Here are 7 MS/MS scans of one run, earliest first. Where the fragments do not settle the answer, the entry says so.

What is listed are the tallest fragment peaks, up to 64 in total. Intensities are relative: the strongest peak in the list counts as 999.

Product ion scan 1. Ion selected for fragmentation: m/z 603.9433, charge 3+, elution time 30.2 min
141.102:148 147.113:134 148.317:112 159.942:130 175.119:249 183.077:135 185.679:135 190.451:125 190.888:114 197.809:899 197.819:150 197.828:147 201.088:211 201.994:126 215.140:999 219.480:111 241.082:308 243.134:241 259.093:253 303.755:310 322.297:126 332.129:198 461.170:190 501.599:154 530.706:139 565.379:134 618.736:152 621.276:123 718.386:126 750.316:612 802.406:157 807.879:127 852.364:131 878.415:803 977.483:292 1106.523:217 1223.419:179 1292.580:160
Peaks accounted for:
a2	215.14
y7	878.42
y6	750.32
y8	977.48
y1	175.12
b2	243.13
y9	1106.52
int. EMA	332.13
int. EEMA	461.17
y5	621.28
Suggested sequence: LEEEMAEVKEQC(+57.02)SAR at M+1
Conf.: almost certain, 99%
Could also be: none
Calculated mass: 1807.8080 Da
Species: Equus caballus
Observed mass: 1808.808 Da (M+1 peak)

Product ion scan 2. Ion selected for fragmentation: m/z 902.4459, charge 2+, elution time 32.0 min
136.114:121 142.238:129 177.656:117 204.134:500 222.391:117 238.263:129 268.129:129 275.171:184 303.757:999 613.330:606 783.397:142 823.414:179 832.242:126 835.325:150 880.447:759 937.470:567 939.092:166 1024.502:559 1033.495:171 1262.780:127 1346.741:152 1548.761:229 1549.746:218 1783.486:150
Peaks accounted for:
y10	880.45
y7	613.33
y11	937.47
y12	1024.50
y2	204.13
y18	1548.76
y3	275.17
y19++	823.41
y9	783.40
int. GPP(+15.99)	268.13
Suggested sequence: TGPP(+15.99)GPSGISGPP(+15.99)GPP(+15.99)GAAGK
Conf.: less likely, 35%
Could also be: none
Observed mass: 1802.877 Da

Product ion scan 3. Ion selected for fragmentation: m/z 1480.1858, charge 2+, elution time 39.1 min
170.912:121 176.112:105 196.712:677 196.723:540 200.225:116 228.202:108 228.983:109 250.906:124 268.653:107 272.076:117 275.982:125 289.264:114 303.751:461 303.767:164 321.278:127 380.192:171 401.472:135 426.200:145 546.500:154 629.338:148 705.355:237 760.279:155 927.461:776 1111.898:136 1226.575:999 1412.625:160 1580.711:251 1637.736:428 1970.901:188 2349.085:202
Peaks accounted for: no assignments
Suggested sequence: unknown
Observed mass: 2958.357 Da

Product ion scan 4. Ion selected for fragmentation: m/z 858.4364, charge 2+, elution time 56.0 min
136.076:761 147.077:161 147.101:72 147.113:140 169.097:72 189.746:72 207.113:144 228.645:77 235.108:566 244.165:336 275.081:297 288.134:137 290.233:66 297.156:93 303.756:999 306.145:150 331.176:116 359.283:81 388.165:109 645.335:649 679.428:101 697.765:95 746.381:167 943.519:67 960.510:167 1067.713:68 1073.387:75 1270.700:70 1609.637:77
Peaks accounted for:
immonium Y	136.08
y5	645.34
b2	235.11
y6	746.38
y8	960.51
b3	306.15
a2	207.11
y1	147.11
b3-H2O	288.13
y2-H2O	331.18
int. PAQ	297.16
int. PA	169.10
Suggested sequence: YAASSYLTLTPAQW(+15.99)K
Conf.: less likely, 20%
Could also be: YAASSYLTLTP(+15.99)AQWK [less likely, 20%]
The fragments leave the site open.
Observed mass: 1714.858 Da

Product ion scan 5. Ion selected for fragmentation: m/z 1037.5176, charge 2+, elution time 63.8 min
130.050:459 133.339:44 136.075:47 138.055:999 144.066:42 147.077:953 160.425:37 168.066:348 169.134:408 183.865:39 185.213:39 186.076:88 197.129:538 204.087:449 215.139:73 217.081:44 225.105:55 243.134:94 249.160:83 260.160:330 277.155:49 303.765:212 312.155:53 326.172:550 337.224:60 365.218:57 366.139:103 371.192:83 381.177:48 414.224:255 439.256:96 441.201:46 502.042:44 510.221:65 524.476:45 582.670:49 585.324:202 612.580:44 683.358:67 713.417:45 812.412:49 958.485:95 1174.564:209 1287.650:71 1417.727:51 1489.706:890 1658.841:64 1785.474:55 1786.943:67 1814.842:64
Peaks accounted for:
y1	147.08
b13	1489.71
int. PVE	326.17
int. PV	197.13
y1-NH3	130.05
int. PV-CO	169.13
y2	260.16
b3	414.22
b10	1174.56
y5	585.32
int. PVEL	439.26
b8	958.49
y2-NH3	243.13
y3-H2O	371.19
b11	1287.65
b6	683.36
int. DPV	312.16
b7-H2O	812.41
int. DPVE	441.20
int. SE	217.08
Suggested sequence: AWRPTAFQSELSDPVELQ
Conf.: highly likely, 90%
Could also be: none
Calculated mass: 2073.0167 Da
Species: Equus caballus
Observed mass: 2073.021 Da
Cleavage: one end was not made by the enzyme

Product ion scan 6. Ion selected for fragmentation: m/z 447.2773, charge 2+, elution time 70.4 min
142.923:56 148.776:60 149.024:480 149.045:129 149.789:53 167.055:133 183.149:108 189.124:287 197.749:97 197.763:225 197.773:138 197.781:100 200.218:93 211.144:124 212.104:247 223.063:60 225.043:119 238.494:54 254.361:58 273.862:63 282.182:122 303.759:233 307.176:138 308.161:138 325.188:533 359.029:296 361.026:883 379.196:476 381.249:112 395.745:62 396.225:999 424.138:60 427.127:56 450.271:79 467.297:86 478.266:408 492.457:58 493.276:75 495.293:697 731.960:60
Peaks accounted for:
b4	396.23
b5	495.29
b3	325.19
b4-NH3	379.20
b5-NH3	478.27
y2	189.12
b2	212.10
b3-H2O	307.18
b3-NH3	308.16
int. PL	211.14
int. PLA	282.18
y4-H2O	381.25
int. PL-CO	183.15
a5	467.30
Suggested sequence: NPLAVPLLG
Conf.: almost certain, 99%
Could also be: none
Calculated mass: 892.5382 Da
Species: Equus caballus
Observed mass: 892.540 Da
Cleavage: one end was not made by the enzyme

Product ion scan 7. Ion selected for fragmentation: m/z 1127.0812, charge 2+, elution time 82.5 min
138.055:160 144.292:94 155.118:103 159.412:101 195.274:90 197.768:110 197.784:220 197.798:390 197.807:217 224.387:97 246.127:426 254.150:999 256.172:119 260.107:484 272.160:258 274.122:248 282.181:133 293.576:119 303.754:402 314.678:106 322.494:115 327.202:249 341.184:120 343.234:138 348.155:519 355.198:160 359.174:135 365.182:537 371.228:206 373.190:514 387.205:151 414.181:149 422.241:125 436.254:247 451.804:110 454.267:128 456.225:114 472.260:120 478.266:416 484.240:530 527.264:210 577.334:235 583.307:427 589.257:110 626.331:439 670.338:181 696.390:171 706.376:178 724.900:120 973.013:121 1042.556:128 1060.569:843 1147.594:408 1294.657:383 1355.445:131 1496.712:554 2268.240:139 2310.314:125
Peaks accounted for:
b3-H2O	254.15
y9	1060.57
y13	1496.71
y2	365.18
int. PSGLE	484.24
y2-NH3	348.16
int. VC(+57.02)L	373.19
int. VC(+57.02)	260.11
b6-H2O	626.33
int. PSGLEV	583.31
int. C(+57.02)L-CO	246.13
y3	478.27
y10	1147.59
y11	1294.66
b3	272.16
int. C(+57.02)L	274.12
y4	577.33
b4	371.23
y5	706.38
int. PSGL	355.20
int. C(+57.02)LI	387.21
a4	343.23
int. VVC(+57.02)	359.17
y9-H2O	1042.56
int. VVC(+57.02)L	472.26
Suggested sequence: ATVVC(+57.02)LISDFSPSGLEVIW(+31.99)K
Conf.: highly likely, 90%
Could also be: none
Calculated mass: 2252.1399 Da
Observed mass: 2252.148 Da

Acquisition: Sample from Equus caballus. Cleaved with trypsin. Note that the instrument was Q Exactive HF.